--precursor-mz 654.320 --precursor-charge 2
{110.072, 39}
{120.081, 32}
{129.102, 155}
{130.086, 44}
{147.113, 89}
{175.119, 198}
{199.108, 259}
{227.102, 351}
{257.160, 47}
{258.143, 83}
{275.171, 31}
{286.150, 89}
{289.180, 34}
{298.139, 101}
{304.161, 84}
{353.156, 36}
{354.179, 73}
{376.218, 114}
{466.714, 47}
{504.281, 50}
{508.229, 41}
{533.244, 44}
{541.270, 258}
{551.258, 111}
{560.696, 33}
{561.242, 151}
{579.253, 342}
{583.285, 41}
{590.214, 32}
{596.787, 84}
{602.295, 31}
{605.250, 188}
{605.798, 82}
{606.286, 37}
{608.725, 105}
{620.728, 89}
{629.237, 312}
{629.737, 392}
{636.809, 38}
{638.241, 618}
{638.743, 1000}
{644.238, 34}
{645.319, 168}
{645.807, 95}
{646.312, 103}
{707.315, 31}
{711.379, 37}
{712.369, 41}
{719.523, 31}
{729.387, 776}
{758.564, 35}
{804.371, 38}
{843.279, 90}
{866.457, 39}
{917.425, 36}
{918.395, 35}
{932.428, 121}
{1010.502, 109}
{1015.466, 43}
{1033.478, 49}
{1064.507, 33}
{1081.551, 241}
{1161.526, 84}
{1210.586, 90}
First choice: PEAGSHPQQTQK (confidence 0.99)
PTMs: none
Explained intensity: 56%
Protein match: Torsin-1A-interacting protein 2 (TOR1AIP2, Q8NFQ8)
Residues: 184-195
Protein's organism: Homo sapiens
Neutral mass: 1306.625 Da
Order taken from the database: G4-S5, P7-Q8
Fragment assignments:
* 729.387 = y6
* 227.102 = b2
* 579.253 = b6
* 199.108 = a2
* 541.270 = y10 2+
* 1081.551 = y10
* 645.319 = prec-H2O 2+
* 129.102 = y1-H2O
* 561.242 = b6-H2O
* 932.428 = b9
* 376.218 = y3
* 551.258 = a6
* 1010.502 = y9
* 646.312 = prec-NH3 2+ isotope
* 298.139 = b3
* 645.807 = prec-NH3 2+
* 1210.586 = y11
* 147.113 = y1
* 596.787 = y11-H2O 2+
* 1161.526 = b11
* 258.143 = y2-NH3
* 605.798 = y11 2+
* 354.179 = internal PQQ
* 504.281 = y4
* 1033.478 = b10
* 466.714 = b9 2+
* 257.160 = y2-H2O
* 130.086 = y1-NH3
* 1015.466 = b10-H2O
* 508.229 = b10-H2O 2+
* 583.285 = internal PQQTQ
* 712.369 = y6-NH3
* 110.072 = imm H
* 866.457 = y7
* 804.371 = b8
* 711.379 = y6-H2O
* 353.156 = internal AGSH
* 1064.507 = y10-NH3
* 275.171 = y2

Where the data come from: Source organism: Homo sapiens. Method used for fragmentation: HCD.